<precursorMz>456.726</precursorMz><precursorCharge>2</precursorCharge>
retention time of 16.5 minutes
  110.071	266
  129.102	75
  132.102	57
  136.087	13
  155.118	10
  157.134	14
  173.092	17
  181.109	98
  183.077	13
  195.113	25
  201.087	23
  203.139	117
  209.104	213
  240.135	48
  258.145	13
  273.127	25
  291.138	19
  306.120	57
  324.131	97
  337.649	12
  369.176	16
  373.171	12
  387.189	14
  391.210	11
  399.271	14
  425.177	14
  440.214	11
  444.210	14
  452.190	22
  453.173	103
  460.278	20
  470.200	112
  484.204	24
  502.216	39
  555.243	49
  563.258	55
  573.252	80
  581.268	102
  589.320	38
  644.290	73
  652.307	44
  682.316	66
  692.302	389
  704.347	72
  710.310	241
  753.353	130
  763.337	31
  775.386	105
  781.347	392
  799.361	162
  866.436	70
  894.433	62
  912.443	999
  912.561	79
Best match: HADEKEAL 99%
PTMs: none
Molecular formula: C38H61N11O15
Bonds covered: 7 of 7
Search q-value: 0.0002
Species: Homo sapiens
Precursor neutral mass: 911.437 Da
Stretches of unproven order: none
Fragment matches:
mz,ion
912.443,prec
781.347,b7
692.302,b6-18
110.071,immonium H
710.310,b6
209.104,b2
753.353,a7
203.139,y2
775.386,y7
453.173,b4
581.268,b5
181.109,a2
324.131,b3
704.347,y6
682.316,a6
306.120,b3-18
132.102,y1
563.258,b5-18
240.135,int(EK-18)
502.216,int(DEKE)
589.320,y5
763.337,b7-18
201.087,int(EA)
460.278,y4
291.138,b5^2
173.092,int(EA-28)
369.176,int(EKE-18)
425.177,a4
444.210,int(ADEK)
387.189,int(EKE)
258.145,int(EK)
183.077,int(EA-18)
373.171,int(DEK)

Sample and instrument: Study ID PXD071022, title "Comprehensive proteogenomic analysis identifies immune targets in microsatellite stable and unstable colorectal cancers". Organism of origin: Homo sapiens. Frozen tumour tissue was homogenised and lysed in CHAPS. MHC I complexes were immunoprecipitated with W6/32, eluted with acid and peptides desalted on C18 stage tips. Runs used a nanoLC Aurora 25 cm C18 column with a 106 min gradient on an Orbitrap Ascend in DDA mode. Experimental condition: material: primary tumor tissue (colon); clinical group: colorectal signet ring cell carcinoma; extract: HLA class I peptides (W6/32 immunoprecipitation). Protease treatment was omitted before the peptides were measured. The instrument was Orbitrap Ascend.